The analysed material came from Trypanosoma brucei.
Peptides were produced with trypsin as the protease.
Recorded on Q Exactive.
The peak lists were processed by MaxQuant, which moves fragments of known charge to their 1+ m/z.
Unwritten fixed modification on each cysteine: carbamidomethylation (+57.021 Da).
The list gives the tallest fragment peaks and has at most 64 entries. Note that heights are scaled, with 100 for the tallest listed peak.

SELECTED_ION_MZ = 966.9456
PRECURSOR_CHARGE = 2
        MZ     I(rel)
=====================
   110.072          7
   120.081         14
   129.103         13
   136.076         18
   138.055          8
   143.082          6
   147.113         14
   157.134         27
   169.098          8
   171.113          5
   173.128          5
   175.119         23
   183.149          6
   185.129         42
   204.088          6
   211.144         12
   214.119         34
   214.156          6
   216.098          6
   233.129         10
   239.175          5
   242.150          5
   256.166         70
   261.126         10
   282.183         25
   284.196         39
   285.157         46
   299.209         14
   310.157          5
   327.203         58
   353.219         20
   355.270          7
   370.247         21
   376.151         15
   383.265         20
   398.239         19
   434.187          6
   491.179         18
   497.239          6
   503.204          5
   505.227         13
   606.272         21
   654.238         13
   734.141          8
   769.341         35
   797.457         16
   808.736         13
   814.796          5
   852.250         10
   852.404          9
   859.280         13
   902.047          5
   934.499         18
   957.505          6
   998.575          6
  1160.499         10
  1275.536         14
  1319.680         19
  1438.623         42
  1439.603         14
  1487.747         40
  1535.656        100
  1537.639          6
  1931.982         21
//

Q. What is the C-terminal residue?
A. Lysine (K)

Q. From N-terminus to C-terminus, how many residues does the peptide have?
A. It contains 18 residues.

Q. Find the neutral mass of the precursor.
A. First m/z − 1.00728, then × 2: 1931.877 Da.

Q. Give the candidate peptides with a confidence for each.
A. ALAAAPYDDYLYTAGDDK [99%]

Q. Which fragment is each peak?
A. 129.103 (y1-H2O); 136.076 (imm. Y); 143.082 (internal AA); 147.113 (y1); 157.134 (a2); 169.098 (internal AP); 185.129 (b2); 214.119 (internal AAA); 233.129 (internal PY-CO); 256.166 (b3); 261.126 (internal PY); 299.209 (a4); 327.203 (b4); 370.247 (a5); 376.151 (internal PYD); 398.239 (b5); 434.187 (y4); 491.179 (internal PYDD); 505.227 (y5); 606.272 (y6); 654.238 (internal PYDDY); 769.341 (y7); 1160.499 (y10); 1275.536 (y11); 1438.623 (y12); 1535.656 (y13)

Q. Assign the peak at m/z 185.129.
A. At m/z 185.129: b2, corresponding to the first 2 residues (AL), charge 1+.

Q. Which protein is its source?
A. Uncharacterized protein (Tb10.70.4780, Q38BV9), residues 180 to 197.